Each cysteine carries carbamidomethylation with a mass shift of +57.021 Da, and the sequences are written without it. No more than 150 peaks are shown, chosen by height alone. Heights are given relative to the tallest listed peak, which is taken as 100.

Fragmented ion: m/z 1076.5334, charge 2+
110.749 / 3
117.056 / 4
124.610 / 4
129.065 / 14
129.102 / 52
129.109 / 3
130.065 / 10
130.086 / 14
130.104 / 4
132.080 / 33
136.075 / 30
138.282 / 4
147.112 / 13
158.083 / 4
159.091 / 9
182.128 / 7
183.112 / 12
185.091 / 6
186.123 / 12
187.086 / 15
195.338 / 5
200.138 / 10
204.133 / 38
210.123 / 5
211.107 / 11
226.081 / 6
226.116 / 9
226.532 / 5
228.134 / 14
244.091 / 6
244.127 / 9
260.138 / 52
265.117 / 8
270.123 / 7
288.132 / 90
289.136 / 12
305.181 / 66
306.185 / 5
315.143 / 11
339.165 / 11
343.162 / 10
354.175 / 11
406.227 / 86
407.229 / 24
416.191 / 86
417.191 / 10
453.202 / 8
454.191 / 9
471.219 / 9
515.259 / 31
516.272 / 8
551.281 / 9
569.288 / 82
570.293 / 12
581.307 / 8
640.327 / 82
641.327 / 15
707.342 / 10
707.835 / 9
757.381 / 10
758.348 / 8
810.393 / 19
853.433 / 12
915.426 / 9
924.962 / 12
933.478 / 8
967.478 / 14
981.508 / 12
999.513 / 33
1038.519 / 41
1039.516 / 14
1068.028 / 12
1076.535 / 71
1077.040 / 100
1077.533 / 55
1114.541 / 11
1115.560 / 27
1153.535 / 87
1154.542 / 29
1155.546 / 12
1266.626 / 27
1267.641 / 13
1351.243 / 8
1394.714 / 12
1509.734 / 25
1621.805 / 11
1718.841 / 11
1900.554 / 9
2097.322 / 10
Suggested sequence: TWQVQDKIDANNVAYTTGK
Reliability: firm, 99%
Formula: C94H146N26O32; Precursor error: -3.4 ppm; Bonds covered: 17 of 18; Species: Homo sapiens; Residues the ladder does not order: T1-W2
Fragment matches: [(129.102, "y1-H2O"), (130.086, "y1-NH3"), (136.075, "Imm-Y"), (147.112, "y1"), (159.091, "Imm-W"), (186.123, "y2-H2O"), (200.138, "int QV-CO"), (204.133, "y2"), (228.134, "int QV"), (244.091, "int QD"), (244.127, "int DK"), (260.138, "a2"), (265.117, "int YT"), (270.123, "b2-H2O"), (288.132, "b2"), (289.136, "b2 isotope"), (305.181, "y3"), (306.185, "y3 isotope"), (315.143, "int WQ"), (343.162, "int VQD"), (406.227, "y4"), (407.229, "y4 isotope"), (416.191, "b3"), (417.191, "b3 isotope"), (471.219, "int QVQD"), (515.259, "b4"), (551.281, "y5-H2O"), (569.288, "y5"), (570.293, "y5 isotope"), (640.327, "y6"), (641.327, "y6 isotope"), (707.342, "b12^2+"), (758.348, "b6"), (810.393, "y15-H2O^2+"), (853.433, "y8"), (915.426, "b16-H2O^2+"), (967.478, "y9"), (981.508, "b8-H2O"), (999.513, "b8"), (1038.519, "y10"), (1039.516, "y10 isotope"), (1068.028, "parent-NH3^2+"), (1076.535, "parent^2+"), (1077.040, "parent^2+ isotope"), (1077.533, "parent^2+ 2nd isotope"), (1114.541, "b9"), (1153.535, "y11"), (1154.542, "y11 isotope"), (1155.546, "y11 2nd isotope"), (1266.626, "y12"), (1394.714, "y13"), (1509.734, "y14"), (1718.841, "y16-H2O")]

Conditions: Material from Homo sapiens was analysed. Fragmentation mode: HCD.